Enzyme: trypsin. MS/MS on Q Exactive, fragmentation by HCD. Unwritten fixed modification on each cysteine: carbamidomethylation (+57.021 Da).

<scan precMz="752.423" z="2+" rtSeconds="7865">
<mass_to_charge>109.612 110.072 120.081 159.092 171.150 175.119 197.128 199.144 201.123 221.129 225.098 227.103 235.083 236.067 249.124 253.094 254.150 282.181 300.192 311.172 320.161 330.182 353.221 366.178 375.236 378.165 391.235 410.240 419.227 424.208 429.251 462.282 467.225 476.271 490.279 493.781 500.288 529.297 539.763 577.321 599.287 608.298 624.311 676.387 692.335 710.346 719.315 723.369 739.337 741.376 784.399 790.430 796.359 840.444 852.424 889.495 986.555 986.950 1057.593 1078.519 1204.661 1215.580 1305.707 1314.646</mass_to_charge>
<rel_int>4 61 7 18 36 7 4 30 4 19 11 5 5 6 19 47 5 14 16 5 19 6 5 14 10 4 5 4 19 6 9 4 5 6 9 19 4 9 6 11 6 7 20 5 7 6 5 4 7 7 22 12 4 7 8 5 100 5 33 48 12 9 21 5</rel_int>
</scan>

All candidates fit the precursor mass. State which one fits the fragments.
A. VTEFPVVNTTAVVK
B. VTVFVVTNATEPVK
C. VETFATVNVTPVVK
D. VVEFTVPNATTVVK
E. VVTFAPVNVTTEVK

VVTFAPVNVTTEVK, candidate E. Compare the matched b and y ions: 1 for A, 5 for B, 0 for C, 2 for D and 13 for E.

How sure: 99%
Fragment ions: imm F (120.081) | a2 (171.150) | internal PV (197.128) | b2 (199.144) | internal VT (201.123) | internal TF-CO (221.129) | internal TF (249.124) | b3-H2O (282.181) | b3 (300.192) | internal PVN (311.172) | internal TFA (320.161) | internal PVNV (410.240) | internal VTFA (419.227) | b4-H2O (429.251) | y4 (476.271) | y9++ (493.781) | b5-H2O (500.288) | y10++ (529.297) | y5 (577.321) | y6 (676.387) | y7 (790.430) | y8 (889.495) | y9 (986.555) | y10 (1057.593) | y11 (1204.661) | y12 (1305.707)